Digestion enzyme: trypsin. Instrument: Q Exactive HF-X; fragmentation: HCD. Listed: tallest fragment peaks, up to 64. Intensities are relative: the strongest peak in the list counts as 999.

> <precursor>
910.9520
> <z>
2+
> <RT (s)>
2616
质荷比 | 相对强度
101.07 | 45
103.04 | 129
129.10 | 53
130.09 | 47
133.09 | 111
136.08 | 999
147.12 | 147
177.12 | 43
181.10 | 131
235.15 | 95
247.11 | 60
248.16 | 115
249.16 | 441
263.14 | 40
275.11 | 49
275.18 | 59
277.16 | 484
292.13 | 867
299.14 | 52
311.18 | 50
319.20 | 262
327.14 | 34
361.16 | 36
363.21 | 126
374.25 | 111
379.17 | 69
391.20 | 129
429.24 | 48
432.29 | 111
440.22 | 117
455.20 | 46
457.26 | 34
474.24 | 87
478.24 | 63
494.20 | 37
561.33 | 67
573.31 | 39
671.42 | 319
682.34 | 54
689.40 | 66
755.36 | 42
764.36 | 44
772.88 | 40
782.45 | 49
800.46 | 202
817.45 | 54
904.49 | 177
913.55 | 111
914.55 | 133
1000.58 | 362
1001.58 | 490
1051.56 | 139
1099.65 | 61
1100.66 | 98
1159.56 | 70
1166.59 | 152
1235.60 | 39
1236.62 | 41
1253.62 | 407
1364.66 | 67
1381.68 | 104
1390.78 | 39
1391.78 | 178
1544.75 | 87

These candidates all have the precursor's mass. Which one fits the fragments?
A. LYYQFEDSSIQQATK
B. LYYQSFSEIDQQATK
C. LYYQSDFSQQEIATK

C (LYYQSDFSQQEIATK). Count the b and y ions that match: 9 for A, 10 for B and 16 for C.

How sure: 99%
Explained peaks: 101.07 -> immonium Q, 129.10 -> y1-H2O, 130.09 -> y1-NH3, 136.08 -> immonium Y, 147.12 -> y1, 248.16 -> y2, 249.16 -> a2, 277.16 -> b2, 292.13 -> internal YQ, 299.14 -> internal YY-CO, 319.20 -> y3, 327.14 -> internal YY, 361.16 -> internal YQS-H2O, 379.17 -> internal YQS, 432.29 -> y4, 440.22 -> b3, 455.20 -> internal YYQ, 494.20 -> internal YQSD, 561.33 -> y5, 682.34 -> y12-H2O 2+, 689.40 -> y6, 764.36 -> y13-NH3 2+, 772.88 -> y13 2+, 817.45 -> y7, 904.49 -> y8, 1051.56 -> y9, 1166.59 -> y10, 1235.60 -> y11-H2O, 1253.62 -> y11, 1364.66 -> y12-NH3, 1381.68 -> y12, 1544.75 -> y13